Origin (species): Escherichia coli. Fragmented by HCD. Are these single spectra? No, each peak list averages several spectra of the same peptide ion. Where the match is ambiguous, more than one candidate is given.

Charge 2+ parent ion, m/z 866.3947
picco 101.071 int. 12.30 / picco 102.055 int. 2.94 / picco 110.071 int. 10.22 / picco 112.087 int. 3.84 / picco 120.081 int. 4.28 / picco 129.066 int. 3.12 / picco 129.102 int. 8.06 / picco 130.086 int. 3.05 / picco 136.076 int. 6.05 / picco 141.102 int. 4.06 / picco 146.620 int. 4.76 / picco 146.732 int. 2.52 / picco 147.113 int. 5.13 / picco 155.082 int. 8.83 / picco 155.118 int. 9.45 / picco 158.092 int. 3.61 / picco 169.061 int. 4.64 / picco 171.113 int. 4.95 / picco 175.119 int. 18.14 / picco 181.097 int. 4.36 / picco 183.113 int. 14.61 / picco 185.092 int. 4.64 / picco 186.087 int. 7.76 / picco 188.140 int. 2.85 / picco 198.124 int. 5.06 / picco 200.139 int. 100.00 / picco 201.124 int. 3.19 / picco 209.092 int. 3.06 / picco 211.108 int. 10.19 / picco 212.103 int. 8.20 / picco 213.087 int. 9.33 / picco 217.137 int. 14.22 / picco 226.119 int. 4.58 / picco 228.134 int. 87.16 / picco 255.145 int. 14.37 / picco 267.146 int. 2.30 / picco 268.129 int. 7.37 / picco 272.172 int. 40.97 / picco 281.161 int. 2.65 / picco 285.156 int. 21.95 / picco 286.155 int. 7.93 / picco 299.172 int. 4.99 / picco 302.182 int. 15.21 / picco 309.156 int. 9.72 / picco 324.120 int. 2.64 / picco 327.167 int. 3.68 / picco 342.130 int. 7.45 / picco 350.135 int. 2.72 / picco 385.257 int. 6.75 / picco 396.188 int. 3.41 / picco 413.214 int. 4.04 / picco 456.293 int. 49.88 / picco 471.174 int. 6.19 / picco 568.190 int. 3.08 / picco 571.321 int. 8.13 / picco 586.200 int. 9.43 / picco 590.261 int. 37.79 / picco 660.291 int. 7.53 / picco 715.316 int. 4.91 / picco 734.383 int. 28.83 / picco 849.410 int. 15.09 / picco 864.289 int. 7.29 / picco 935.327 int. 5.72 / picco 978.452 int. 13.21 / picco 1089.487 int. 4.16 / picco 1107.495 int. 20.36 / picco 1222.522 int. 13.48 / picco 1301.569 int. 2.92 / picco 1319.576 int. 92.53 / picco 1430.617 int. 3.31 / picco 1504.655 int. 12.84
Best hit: NLGQPDEEDYDAIPR - 99%
Mods: none
Calculated monoisotopic mass: 1730.7748 Da
Source protein: Argininosuccinate synthase (argG, P0A6E4)
Protein positions: 44-58
Protein's organism: Escherichia coli
Peaks accounted for: 101.071 is imm. Q | 102.055 is imm. E | 112.087 is imm. R-NH3 | 136.076 is imm. Y | 158.092 is y1-NH3+ | 171.113 is internal LG | 175.119 is y1+ | 185.092 is internal PD-CO | 186.087 is internal GQ | 198.124 is internal QP-CO | 200.139 is a2+ | 211.108 is b2-NH3+ | 213.087 is internal PD | 226.119 is internal QP | 228.134 is b2+ | 255.145 is y2-NH3+ | 267.146 is b3-H2O+ | 268.129 is b3-NH3+ | 272.172 is y2+ | 285.156 is b3+ | 286.155 is b3+ isotope | 299.172 is internal LGQ | 324.120 is internal PDE-H2O | 342.130 is internal PDE | 350.135 is internal YDA | 385.257 is y3+ | 396.188 is b4-NH3+ | 413.214 is b4+ | 456.293 is y4+ | 471.174 is internal PDEE | 571.321 is y5+ | 586.200 is internal PDEED | 660.291 is y11++ | 715.316 is y12-H2O++ | 734.383 is y6+ | 849.410 is y7+ | 978.452 is y8+ | 1089.487 is y9-H2O+ | 1107.495 is y9+ | 1222.522 is y10+ | 1301.569 is y11-H2O+ | 1319.576 is y11+ | 1430.617 is y12-NH3+ | 1504.655 is y13+